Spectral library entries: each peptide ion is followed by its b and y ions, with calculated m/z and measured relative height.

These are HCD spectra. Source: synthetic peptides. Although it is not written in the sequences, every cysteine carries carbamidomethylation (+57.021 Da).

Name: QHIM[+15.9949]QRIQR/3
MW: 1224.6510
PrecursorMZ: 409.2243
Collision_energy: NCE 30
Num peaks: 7
175.119 434 y1
303.178 157 y2
350.714 210 y5^2
416.262 183 y3
424.232 564 y6^2
480.774 999 y7^2
549.303 136 y8^2

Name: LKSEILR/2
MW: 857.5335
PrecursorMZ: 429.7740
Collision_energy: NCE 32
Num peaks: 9
175.119 95 y1
242.186 95 b2
288.203 13 y2
329.218 11 b3
373.232 252 y6^2
401.287 51 y3
530.330 66 y4
617.362 999 y5
745.457 103 y6

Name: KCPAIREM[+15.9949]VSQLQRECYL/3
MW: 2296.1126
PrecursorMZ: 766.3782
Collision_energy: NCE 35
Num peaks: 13
132.102 191 y1
289.133 800 b2
295.165 173 y2
455.196 109 y3
740.340 124 y5
855.451 67 b7
868.398 105 y6
956.474 155 y15^2
981.482 225 y7
1005.001 999 y16^2
1085.016 183 y17^2
1109.541 132 y8
1196.573 224 y9

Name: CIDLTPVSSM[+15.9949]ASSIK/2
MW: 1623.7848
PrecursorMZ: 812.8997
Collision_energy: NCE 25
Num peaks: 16
147.113 9 y1
274.122 141 b2
347.229 7 y3
389.149 293 b3
434.261 10 y4
502.233 142 b4
511.763 31 y10^2
603.281 261 b5
739.365 34 y7
799.402 10 b7
826.398 71 y8
925.466 9 y9
1022.519 999 y10
1123.566 245 y11
1236.650 65 y12
1351.677 137 y13

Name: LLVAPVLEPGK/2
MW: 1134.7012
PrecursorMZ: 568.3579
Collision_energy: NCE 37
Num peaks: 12
147.113 262 y1
204.134 265 y2
227.175 999 b2
301.187 890 y3
326.244 215 b3
370.221 262 y7^2
430.230 69 y4
543.314 150 y5
642.382 86 y6
739.435 490 y7
810.472 184 y8
909.540 172 y9

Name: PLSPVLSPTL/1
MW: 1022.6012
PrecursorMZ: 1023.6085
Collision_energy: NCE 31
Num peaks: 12
211.144 242 b2
233.150 107 y2
298.176 999 b3
330.202 621 y3
395.229 211 b4
417.234 310 y4
494.297 933 b5
607.381 639 b6
694.413 797 b7
726.440 529 y7
813.472 177 y8
892.514 85 b9

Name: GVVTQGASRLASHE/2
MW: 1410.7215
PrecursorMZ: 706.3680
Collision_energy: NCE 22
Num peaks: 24
148.060 78 y1
157.097 53 b2
256.166 158 b3
285.119 424 y2
357.213 191 b4
372.151 539 y3
443.188 187 y4
485.272 84 b5
485.277 84 b10^2
528.265 110 y10^2
542.293 52 b6
556.273 60 y5
578.789 805 y11^2
628.323 651 y12^2
632.841 999 b13^2
712.374 71 y6
799.406 162 y7
856.464 60 b9
870.443 110 y8
927.464 464 y9
969.548 127 b10
1040.585 435 b11
1055.523 148 y10
1127.617 369 b12

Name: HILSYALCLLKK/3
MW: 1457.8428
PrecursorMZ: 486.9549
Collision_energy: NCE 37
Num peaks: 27
147.113 318 y1
251.150 999 b2
275.208 732 y2
331.207 127 y5^2
343.187 33 b6^2
364.234 381 b3
387.749 97 y6^2
388.292 415 y3
399.729 14 b7^2
423.267 69 y7^2
451.266 607 b4
501.376 385 y4
504.799 24 y8^2
548.315 57 y9^2
604.857 13 y10^2
614.330 435 b5
661.399 873 y11^2
661.407 873 y5
685.367 757 b6
774.491 331 y6
798.451 104 b7
845.528 170 y7
958.482 39 b8
1008.591 43 y8
1071.566 14 b9
1095.623 57 y9
1208.707 7 y10

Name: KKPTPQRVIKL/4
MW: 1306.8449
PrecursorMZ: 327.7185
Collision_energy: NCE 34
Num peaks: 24
129.102 999 b2^2
132.102 141 y1
257.197 34 b2
260.197 163 y2
276.679 4 b5^2
285.192 69 y7^3
312.531 5 b8^3
314.729 8 y5^2
340.708 7 b6^2
351.226 7 y9^3
373.281 17 y3
378.758 81 y6^2
393.924 10 y10^3
427.285 333 y7^2
455.298 9 b4
468.293 6 b8^2
472.349 6 y4
477.808 18 y8^2
524.835 14 b9^2
526.335 13 y9^2
628.450 31 y5
756.509 69 y6
853.562 37 y7
954.609 5 y8

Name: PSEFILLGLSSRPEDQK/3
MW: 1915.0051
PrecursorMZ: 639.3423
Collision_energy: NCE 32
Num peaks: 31
147.113 287 y1
185.092 611 b2
275.171 790 y2
314.135 637 b3
390.198 322 y3
461.203 784 b4
473.733 75 y8^2
530.275 80 y9^2
558.786 523 y10^2
574.287 432 b5
615.328 606 y11^2
616.294 276 y5
671.870 823 y12^2
687.371 361 b6
728.412 493 y13^2
800.455 84 b7
801.946 434 y14^2
821.428 102 b15^2
857.477 127 b8
859.427 206 y7
866.467 374 y15^2
885.457 32 b16^2
909.983 789 y16^2
946.459 565 y8
1057.593 52 b10
1059.543 169 y9
1116.564 999 y10
1229.648 531 y11
1300.726 27 b12
1342.733 229 y12
1455.817 50 y13

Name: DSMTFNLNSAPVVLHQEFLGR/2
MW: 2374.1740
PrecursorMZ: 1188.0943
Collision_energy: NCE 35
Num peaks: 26
175.119 195 y1
203.066 103 b2
232.140 221 y2
334.107 130 b3
345.224 129 y3
435.154 321 b4
492.293 239 y4
582.223 61 b5
621.336 208 y5
647.867 189 y11^2
683.385 41 y12^2
696.266 122 b6
726.902 29 y13^2
749.394 331 y6
783.923 46 y14^2
809.350 242 b7
840.465 31 y15^2
886.453 607 y7
999.537 482 y8
1010.425 59 b9
1098.605 229 y9
1197.674 51 y10
1294.727 999 y11
1365.764 184 y12
1452.796 164 y13
1566.839 130 y14

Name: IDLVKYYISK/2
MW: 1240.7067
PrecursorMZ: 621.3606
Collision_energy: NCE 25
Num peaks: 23
147.113 187 y1
229.118 326 b2
234.145 451 y2
342.202 558 b3
347.229 83 y3
401.229 45 y6^2
441.271 177 b4
448.250 7 b7^2
450.763 70 y7^2
507.305 999 y8^2
510.292 111 y4
548.308 12 b9^2
564.819 791 y9^2
569.366 30 b5
673.356 376 y5
732.429 70 b6
801.451 669 y6
895.492 138 b7
900.519 358 y7
1008.576 223 b8
1013.603 200 y8
1095.609 115 b9
1128.630 128 y9

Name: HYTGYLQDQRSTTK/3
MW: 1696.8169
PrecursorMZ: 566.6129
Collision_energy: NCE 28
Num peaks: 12
147.113 264 y1
301.130 384 b2
360.704 467 y6^2
368.177 97 b6^2
622.262 207 b5
631.799 190 b10^2
648.831 161 y11^2
699.355 999 y12^2
725.839 134 b12^2
776.363 256 b13^2
780.886 717 y13^2
978.432 154 b8